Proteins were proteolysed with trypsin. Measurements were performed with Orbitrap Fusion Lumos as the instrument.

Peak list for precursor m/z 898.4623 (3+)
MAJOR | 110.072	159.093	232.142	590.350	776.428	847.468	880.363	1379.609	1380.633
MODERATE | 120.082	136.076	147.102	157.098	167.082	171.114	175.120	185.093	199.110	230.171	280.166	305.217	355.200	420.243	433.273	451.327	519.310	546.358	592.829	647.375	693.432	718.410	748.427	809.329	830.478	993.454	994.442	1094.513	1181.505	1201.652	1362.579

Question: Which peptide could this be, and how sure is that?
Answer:
#1 (tmtpro)-DVAWAPSIGLPTSTIASC(cam)SQDGR - 99%

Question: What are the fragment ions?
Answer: 157.10 [int. PS-CO] | 159.09 [imm W] | 167.08 [int. PS-H2O] | 171.11 [int. VA] | 175.12 [y1] | 185.09 [int. PS] | 199.11 [int. PT] | 232.14 [y2] | 305.22 [whole tag] | 355.20 [int. PSIG] | 420.24 [b1] | 519.31 [b2] | 590.35 [b3] | 776.43 [b4] | 809.33 [y7] | 847.47 [b5] | 880.36 [y8] | 993.45 [y9] | 1201.65 [b9]

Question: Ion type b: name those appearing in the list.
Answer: b1, b2, b3, b4, b5 and b9.

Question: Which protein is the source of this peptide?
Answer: Protein SEC13 homolog (Sec13, Q9D1M0), residues 217 to 239.

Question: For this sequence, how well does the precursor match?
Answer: From the calculated m/z, 898.4556, an error of +7.4 ppm follows.